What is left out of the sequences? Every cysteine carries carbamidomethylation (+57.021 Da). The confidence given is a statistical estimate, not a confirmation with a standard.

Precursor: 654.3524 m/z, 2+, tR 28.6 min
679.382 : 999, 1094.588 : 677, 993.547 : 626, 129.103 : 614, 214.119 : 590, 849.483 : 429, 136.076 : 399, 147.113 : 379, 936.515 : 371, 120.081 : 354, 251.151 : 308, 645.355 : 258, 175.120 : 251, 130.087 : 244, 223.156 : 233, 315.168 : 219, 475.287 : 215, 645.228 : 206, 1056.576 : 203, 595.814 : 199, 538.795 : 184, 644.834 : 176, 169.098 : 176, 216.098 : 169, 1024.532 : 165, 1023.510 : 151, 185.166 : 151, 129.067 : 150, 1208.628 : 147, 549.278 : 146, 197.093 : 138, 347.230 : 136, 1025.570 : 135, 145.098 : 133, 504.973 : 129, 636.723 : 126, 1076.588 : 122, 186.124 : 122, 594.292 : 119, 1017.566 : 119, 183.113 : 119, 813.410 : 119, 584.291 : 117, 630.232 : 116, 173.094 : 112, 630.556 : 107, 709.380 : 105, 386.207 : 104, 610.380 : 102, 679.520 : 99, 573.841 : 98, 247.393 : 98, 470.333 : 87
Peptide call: VNTGSGIGFGATVK [0.99]
Molecular formula: C57H94N16O19
Calculated mass: 1306.6881 Da
Mass error: +1.6 ppm
Bond coverage: 9 of 13
Residues the ladder does not order: G6-I7, G8-F9, G10-A11, T12-V13
Ion assignments: 120.08: imm. F, 129.07: internal GA, 129.10: y1-18, 130.09: y1-17, 145.10: internal AT-28, 147.11: y1, 173.09: internal AT, 186.12: a2, 197.09: b2-17, 214.12: b2, 216.10: internal NT, 315.17: b3, 347.23: y3, 475.29: y5, 538.80: y12-18^2, 595.81: y13-18^2, 645.36: p-18^2, 679.38: y7, 849.48: y9, 936.52: y10, 993.55: y11, 1076.59: y12-18, 1094.59: y12, 1208.63: y13

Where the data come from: Proteolysis: trypsin. Fragment spectra were generated by HCD and measured on LTQ Orbitrap Elite.